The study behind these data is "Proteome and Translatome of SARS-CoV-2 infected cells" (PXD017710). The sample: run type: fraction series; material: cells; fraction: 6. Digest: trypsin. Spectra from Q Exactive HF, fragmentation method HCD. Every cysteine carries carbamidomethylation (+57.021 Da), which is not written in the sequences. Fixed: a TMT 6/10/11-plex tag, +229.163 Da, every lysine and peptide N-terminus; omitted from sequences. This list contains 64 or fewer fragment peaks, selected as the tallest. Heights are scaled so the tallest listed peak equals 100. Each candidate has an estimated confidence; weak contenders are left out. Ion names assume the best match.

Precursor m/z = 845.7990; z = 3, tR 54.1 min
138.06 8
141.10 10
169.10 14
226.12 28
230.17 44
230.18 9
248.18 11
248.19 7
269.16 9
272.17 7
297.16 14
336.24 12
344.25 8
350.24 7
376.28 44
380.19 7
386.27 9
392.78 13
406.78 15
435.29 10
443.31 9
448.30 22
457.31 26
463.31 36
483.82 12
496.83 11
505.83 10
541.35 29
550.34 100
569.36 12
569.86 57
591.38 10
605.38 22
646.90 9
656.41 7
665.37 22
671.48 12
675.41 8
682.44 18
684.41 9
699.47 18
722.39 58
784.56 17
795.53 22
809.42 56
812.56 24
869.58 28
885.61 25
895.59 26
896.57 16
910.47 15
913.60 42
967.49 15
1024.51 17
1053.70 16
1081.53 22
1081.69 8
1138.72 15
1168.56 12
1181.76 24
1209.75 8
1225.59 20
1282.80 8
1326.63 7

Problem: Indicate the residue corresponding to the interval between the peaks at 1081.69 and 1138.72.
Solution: Peak-to-peak difference 57.03; matches glycine (G), residue mass 57.02.

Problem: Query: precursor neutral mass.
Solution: That works out to 2534.375 Da: (m/z − 1.00728) × 3.

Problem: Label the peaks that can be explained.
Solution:
| m/z | ion |
|---|---|
| 141.10 | internal-PA-CO |
| 169.10 | internal-PA |
| 226.12 | internal-PAG |
| 230.17 | tag ion |
| 297.16 | internal-PAGA |
| 350.24 | b4++ |
| 376.28 | y1+ |
| 386.27 | b1+ |
| 406.78 | b5++ |
| 448.30 | b6-H2O++ |
| 457.31 | b6++ |
| 463.31 | y2+ |
| 496.83 | b7-H2O++ |
| 505.83 | b7++ |
| 541.35 | b8++ |
| 550.34 | y3+ |
| 569.36 | b3-NH3+ |
| 569.86 | b9++ |
| 605.38 | b10++ |
| 646.90 | b11-H2O++ |
| 665.37 | y4+ |
| 671.48 | a4+ |
| 675.41 | b12-H2O++ |
| 682.44 | b4-NH3+ |
| 684.41 | b12++ |
| 699.47 | b4+ |
| 722.39 | y5+ |
| 784.56 | a5+ |
| 795.53 | b5-NH3+ |
| 809.42 | y6+ |
| 812.56 | b5+ |
| 885.61 | a6+ |
| 895.59 | b6-H2O+ |
| 896.57 | b6-NH3+ |
| 910.47 | y7+ |
| 913.60 | b6+ |
| 967.49 | y8+ |
| 1024.51 | y9+ |
| 1053.70 | a8+ |
| 1081.53 | y10+ |
| 1081.69 | b8+ |
| 1138.72 | b9+ |
| 1168.56 | y11+ |
| 1181.76 | a10+ |
| 1209.75 | b10+ |
| 1225.59 | y12+ |
| 1326.63 | y13+ |

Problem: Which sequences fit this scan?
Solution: RVTLLTPAGATGSGGGTSGDSSK
Estimated confidence: 99%

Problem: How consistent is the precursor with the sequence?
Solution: The computed m/z is 845.7975; the error is therefore +1.8 ppm.